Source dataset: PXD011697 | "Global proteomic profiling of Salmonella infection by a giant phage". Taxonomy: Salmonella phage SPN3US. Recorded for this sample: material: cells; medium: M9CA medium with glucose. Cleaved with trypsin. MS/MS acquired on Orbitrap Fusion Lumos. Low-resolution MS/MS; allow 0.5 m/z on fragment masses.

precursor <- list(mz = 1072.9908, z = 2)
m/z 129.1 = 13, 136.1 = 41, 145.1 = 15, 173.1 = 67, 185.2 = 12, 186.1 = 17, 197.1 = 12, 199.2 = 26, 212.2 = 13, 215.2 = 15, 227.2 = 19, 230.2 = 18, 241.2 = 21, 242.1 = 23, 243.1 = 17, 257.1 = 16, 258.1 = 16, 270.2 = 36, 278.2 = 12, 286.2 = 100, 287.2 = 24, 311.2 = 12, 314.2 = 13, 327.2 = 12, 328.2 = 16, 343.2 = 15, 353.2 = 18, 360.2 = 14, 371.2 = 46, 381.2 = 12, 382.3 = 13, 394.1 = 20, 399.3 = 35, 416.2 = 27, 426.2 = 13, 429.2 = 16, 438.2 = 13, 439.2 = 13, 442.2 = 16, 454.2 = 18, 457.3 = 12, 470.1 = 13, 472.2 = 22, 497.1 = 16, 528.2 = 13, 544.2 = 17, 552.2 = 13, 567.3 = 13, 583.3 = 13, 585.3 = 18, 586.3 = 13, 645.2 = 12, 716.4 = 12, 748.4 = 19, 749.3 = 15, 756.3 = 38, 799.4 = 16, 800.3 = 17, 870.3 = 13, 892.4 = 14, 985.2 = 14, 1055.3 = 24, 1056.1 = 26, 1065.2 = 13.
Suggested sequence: LEQTLMTPDTDDYYNAAAL (confidence 0.90)
Molecular formula: C93H141N21O35S | Calculated monoisotopic mass: 2143.9620 Da | Explained intensity: 23% | Bonds covered: 4 of 18 | Residues whose order the peaks leave open: L1-Q3, T7-L19
Annotation: {"b3": 371.2, "Imm-Y": 136.1, "b4": 472.2, "b5": 585.3, "b4-H2O": 454.2, "b3-H2O": 353.2, "b7-NH3": 800.3, "b7-H2O": 799.4, "y5-NH3": 442.2, "a2": 215.2, "a3": 343.2, "b5-H2O": 567.3, "b6": 716.4, "y2-H2O": 185.2, "y4-H2O": 327.2}